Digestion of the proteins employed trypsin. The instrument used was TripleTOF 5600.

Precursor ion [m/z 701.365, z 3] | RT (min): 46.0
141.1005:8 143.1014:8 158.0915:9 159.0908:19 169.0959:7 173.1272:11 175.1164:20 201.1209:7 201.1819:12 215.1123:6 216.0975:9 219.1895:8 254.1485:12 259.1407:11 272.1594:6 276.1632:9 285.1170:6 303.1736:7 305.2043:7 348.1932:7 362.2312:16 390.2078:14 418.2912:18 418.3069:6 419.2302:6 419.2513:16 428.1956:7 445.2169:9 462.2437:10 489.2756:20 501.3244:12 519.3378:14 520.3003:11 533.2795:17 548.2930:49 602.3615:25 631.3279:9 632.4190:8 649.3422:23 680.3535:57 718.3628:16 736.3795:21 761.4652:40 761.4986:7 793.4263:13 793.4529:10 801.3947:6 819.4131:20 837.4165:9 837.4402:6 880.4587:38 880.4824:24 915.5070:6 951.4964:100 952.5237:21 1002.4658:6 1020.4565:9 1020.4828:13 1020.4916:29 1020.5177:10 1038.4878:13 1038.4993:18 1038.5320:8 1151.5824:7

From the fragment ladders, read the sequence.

Given a precursor m/z of 701.365 and a charge of 3+, the neutral mass equals 2101.073 Da.

Take water plus a proton (19.018) as the start and read the y series from the C-terminus:
y1 175.1164: +156.0986 = R
y2 276.1632: +101.0468 = T
y3 462.2437: +186.0805 = W
y4 533.2795: +71.0358 = A
y5 680.3535: +147.0740 = F
y6 793.4263: +113.0728 = L/I
y7 880.4587: +87.0324 = S
y8 951.4964: +71.0377 = A
Delta mass, final y ion to intact peptide (MH+): 1150.58 = residues not identified by this step

b series, read from the N-terminus, beginning at a proton (1.007):
b1 362.2312: +361.2239 = G with the terminal +304.21
b2 419.2513: +57.0201 = G
b3 548.2930: +129.0417 = E
b4 649.3422: +101.0492 = T
b5 736.3795: +87.0373 = S
b6 837.4165: +101.0370 = T
b8 1038.4993: +201.0828 = tentatively N + S, order unknown
b9 1151.5824: +113.0831 = L/I

Reading, N- to C-terminus: [+304.2054]-GGETST(201.0828 Da)LASLFAWTR (unresolved stretches are given as masses). Mass does not tell L from I, so L stands for either.

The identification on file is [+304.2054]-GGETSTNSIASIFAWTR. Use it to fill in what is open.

201.0828 = NS (calculated 201.075)
Whole peptide: calculated 2101.075 Da, measured 2101.073.

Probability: 99%
What each peak is:
m/z 951.4964: y8
m/z 680.3535: y5
m/z 548.2930: b3
m/z 880.4587: y7
m/z 1020.4916: b8-H2O
m/z 649.3422: b4
m/z 736.3795: b5
m/z 819.4131: b6-H2O
m/z 175.1164: y1
m/z 159.0908: W immonium
m/z 1038.4993: b8
m/z 533.2795: y4
m/z 718.3628: b5-H2O
m/z 362.2312: b1
m/z 419.2513: b2
m/z 793.4263: y6
m/z 254.1485: SIA-H2O internal
m/z 173.1272: SI-CO internal
m/z 520.3003: a3
m/z 259.1407: y2-NH3
m/z 462.2437: y3
m/z 445.2169: y3-NH3
m/z 158.0915: y1-NH3
m/z 631.3279: b4-H2O
m/z 276.1632: y2
m/z 216.0975: TN internal
m/z 837.4165: b6
m/z 201.1209: SI internal
m/z 1151.5824: b9
m/z 272.1594: SIA internal
Looks chimeric with: [+304.2054]-LTLEPAAGGEQTTLEADVVLVSAGR [z=4] - y3 303.1736, y4 390.2078, y5 489.2756, b2 519.3378, y6 602.3615, b3 632.4190, b4 761.4652